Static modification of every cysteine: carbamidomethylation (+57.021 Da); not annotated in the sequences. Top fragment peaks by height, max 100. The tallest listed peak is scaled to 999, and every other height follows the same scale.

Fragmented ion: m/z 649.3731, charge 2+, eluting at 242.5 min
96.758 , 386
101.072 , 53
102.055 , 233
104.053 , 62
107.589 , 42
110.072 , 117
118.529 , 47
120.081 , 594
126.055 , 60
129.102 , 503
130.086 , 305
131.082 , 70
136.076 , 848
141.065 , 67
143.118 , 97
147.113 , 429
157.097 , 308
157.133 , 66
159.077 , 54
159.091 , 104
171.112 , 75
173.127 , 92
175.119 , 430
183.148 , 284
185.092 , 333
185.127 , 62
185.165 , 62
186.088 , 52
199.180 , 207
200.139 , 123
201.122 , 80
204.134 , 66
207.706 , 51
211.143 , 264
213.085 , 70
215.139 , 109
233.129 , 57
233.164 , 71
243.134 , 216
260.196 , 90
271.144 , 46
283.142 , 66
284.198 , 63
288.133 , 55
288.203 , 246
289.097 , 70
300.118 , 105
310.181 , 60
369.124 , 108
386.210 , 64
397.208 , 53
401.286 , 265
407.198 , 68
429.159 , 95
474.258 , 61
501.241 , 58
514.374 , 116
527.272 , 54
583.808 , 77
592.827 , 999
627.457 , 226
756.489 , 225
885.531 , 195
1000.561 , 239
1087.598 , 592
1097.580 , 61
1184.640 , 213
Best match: IPSDEELILLR - firm, 99%
Modified residues: none | Matched intensity: 40% | Backbone bonds with an ion: 10 of 10 | Source protein: C2 domain-containing protein (TRIADDRAFT_60419, B3S861) | Precursor neutral mass: 1296.732 Da | Order taken from the database: none
Fragment matches: 102.055 [imm E], 175.119 [y1], 183.148 [a2], 211.143 [b2], 288.203 [y2], 300.118 [int. PSD], 401.286 [y3], 429.159 [int. PSDE], 514.374 [y4], 592.827 [y10^2], 627.457 [y5], 756.489 [y6], 885.531 [y7], 1000.561 [y8], 1087.598 [y9], 1184.640 [y10]

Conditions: The sample was sourced from Trichoplax sp. H2. The sample: material: whole animals. Protease: trypsin. Acquired on Q Exactive with HCD.